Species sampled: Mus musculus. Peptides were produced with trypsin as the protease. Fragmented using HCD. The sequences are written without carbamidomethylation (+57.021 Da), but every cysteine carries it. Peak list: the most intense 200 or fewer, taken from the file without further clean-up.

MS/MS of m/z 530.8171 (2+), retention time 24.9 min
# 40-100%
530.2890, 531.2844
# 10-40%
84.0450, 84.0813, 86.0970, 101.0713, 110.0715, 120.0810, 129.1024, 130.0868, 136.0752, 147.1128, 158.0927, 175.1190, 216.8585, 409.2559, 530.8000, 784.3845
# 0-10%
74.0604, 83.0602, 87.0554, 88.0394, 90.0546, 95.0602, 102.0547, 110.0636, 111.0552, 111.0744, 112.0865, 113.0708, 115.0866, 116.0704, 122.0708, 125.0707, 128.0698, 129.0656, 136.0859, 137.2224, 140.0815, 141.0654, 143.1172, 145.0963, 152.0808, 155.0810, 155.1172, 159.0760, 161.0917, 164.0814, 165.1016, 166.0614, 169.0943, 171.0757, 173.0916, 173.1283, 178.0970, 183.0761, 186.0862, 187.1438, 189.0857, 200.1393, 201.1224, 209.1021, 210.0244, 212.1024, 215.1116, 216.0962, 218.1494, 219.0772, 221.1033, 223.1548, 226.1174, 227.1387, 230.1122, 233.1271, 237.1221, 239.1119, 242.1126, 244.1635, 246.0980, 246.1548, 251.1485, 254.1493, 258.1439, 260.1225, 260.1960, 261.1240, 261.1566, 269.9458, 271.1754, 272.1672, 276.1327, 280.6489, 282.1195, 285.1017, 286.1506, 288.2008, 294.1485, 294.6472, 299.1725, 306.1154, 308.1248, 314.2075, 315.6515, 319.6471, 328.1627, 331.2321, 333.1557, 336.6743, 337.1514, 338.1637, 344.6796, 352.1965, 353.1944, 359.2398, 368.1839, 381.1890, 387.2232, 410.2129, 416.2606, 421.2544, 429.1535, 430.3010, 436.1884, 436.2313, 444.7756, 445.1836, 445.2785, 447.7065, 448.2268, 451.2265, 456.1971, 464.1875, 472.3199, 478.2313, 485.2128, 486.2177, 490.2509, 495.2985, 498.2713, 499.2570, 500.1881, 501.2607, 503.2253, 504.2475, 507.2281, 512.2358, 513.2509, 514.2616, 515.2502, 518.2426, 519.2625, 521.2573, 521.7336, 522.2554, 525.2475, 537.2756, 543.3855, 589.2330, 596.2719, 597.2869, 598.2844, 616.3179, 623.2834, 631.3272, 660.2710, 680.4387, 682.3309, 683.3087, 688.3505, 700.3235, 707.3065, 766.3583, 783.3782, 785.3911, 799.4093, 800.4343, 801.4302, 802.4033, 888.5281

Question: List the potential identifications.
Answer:
#1 ATAHHLGLLK, probability 99%

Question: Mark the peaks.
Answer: 74.0604 immonium T, 84.0813 immonium K-NH3, 86.0970 immonium L/I, 110.0715 immonium H, 111.0744 immonium H iso1, 129.1024 y1-H2O, 130.0868 y1-NH3, 145.0963 a2, 147.1128 y1, 155.0810 b2-H2O, 173.0916 b2, 226.1174 b3-H2O, 260.1960 y2, 344.6796 b7++, 353.1944 a4, 381.1890 b4, 409.2559 y7++, 421.2544 int. HLGL, 430.3010 y4, 444.7756 y8++, 445.2785 y8++ iso1, 490.2509 a5, 495.2985 y9++, 518.2426 b5, 543.3855 y5, 631.3272 b6, 680.4387 y6, 688.3505 b7, 801.4302 b8, 888.5281 y8

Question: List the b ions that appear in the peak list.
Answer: b2, b4, b5, b6, b7 and b8.

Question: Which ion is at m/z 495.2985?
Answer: The m/z 495.2985 peak is y9++, meaning the last 9 residues (TAHHLGLLK), charge 2+.

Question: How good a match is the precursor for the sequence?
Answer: The computed m/z is 530.8167; the error is therefore +0.7 ppm.

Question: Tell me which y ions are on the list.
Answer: y1, y2, y4, y5, y6, y7, y8 and y9.